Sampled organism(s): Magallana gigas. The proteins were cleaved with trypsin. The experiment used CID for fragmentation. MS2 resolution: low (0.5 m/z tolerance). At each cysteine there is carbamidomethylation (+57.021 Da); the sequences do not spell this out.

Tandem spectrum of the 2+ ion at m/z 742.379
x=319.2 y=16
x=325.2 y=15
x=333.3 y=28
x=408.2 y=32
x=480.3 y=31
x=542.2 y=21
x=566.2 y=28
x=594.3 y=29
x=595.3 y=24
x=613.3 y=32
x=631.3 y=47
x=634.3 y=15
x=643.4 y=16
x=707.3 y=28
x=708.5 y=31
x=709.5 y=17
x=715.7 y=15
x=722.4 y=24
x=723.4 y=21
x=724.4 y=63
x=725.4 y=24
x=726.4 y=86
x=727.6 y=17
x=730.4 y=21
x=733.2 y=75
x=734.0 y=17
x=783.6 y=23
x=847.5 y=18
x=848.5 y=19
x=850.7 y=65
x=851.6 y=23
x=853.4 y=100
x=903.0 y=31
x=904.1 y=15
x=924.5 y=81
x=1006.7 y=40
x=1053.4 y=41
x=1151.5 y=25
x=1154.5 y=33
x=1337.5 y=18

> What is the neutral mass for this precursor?
By the relation M = (m/z − 1.00728) × 2, M is 1482.743 Da.

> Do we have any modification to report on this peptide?
No.

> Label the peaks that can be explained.
y2+ at 333.3; y3+ at 480.3; b5-H2O+ at 542.2; b6-H2O+ at 613.3; b6+ at 631.3; y10++ at 634.3; y4+ at 643.4; y5-H2O+ at 722.4; b7-H2O+ at 726.4; precursor-H2O++ at 733.2; y6+ at 853.4; y7+ at 924.5; y8+ at 1053.4; b10+ at 1151.5; y9+ at 1154.5; b11+ at 1337.5

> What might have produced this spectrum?
  DTLTEALPYFWK 99%

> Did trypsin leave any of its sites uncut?
Missed sites: 0.

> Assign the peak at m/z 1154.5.
mz=1154.5; ion=y9+; description=the last 9 residues (TEALPYFWK), charge 1+

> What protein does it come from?
Elongation factor 1-gamma (A0A8W8I0T1), residues 285 to 296; number of other genes with the same peptide: 4.

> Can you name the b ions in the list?
b6, b10 and b11.